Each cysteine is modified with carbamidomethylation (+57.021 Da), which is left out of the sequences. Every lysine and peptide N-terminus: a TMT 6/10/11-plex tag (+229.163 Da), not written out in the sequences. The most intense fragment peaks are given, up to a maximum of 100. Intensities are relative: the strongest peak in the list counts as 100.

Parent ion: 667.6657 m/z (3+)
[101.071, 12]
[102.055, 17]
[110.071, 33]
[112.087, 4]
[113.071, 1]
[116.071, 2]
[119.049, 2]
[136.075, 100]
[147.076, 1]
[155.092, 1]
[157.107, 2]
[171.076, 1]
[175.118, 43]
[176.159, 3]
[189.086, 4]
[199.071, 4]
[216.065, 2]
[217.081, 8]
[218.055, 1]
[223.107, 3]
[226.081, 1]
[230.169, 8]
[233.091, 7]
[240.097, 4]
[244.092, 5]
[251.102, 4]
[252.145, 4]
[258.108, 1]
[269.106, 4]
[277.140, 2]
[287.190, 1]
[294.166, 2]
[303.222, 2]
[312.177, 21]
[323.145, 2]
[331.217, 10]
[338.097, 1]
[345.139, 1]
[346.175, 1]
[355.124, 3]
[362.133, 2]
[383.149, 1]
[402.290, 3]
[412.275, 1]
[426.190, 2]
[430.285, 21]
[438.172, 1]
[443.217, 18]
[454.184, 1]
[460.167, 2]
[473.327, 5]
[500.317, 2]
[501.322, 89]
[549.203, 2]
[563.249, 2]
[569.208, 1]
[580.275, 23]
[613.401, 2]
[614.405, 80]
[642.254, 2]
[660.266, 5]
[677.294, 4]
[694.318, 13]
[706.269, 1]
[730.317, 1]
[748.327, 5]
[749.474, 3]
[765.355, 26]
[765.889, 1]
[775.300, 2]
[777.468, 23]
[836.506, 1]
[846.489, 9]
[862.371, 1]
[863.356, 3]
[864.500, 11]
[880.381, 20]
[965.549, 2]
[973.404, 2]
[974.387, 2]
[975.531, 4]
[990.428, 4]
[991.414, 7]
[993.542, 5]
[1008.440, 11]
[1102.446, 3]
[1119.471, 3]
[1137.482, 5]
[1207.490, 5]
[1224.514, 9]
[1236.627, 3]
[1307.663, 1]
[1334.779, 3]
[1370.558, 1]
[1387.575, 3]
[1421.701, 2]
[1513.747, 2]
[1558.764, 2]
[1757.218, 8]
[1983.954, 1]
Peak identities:
175.118	y1 +R
312.177	y2 +H
443.217	y3 +M
580.275	y4 +H
694.318	y5 +N
765.355	y6 +A
880.381	y7 +D
1008.440	y8 +Q
1137.482	y9 +E
1224.514	y10 +S
1387.575	y11 +Y
331.217	b1 +T
430.285	b2 +V
501.322	b3 +A
614.405	b4 +I
777.468	b5 +Y
864.500	b6 +S
993.542	b7 +E
1236.627	b9 +QD
1307.663	b10 +A
1421.701	b11 +N
1558.764	b12 +H
157.107	y1-H2O
294.166	y2-H2O
426.190	y3-NH3
563.249	y4-NH3
677.294	y5-NH3
748.327	y6-NH3
862.371	y7-H2O
863.356	y7-NH3
990.428	y8-H2O
991.414	y8-NH3
1119.471	y9-H2O
1207.490	y10-NH3
1370.558	y11-NH3
412.275	b2-H2O
846.489	b6-H2O
975.531	b7-H2O
303.222	a1
402.290	a2
473.327	a3
749.474	a5
836.506	a6
965.549	a7
189.086	int SE-CO
199.071	int SE-H2O
217.081	int SE
223.107	int YS-CO
233.091	int YS-H2O
240.097	int EQ-H2O
244.092	int QD
251.102	int YS
258.108	int EQ
269.106	int HM
323.145	int ANH
345.139	int SEQ
383.149	int NHM
438.172	int DANH
454.184	int ANHM
460.167	int SEQD
101.071	imm. Q
102.055	imm. E
110.071	imm. H
112.087	imm. R-NH3
136.075	imm. Y
230.169	tag ion
Peptide: TVAIYSEQDANHMHR
Certainty: secure, 99%
Chemical formula: C82[13C]4H134N25[15N]O27S | Order not shown by the fragments: none

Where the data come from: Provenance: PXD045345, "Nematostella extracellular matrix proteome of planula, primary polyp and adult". In terms of species, the sample is from Nematostella vectensis. The sample: material: decellularized mesoglea (extracellular matrix). Proteins were digested with trypsin. What were the spectra measured on? Q Exactive.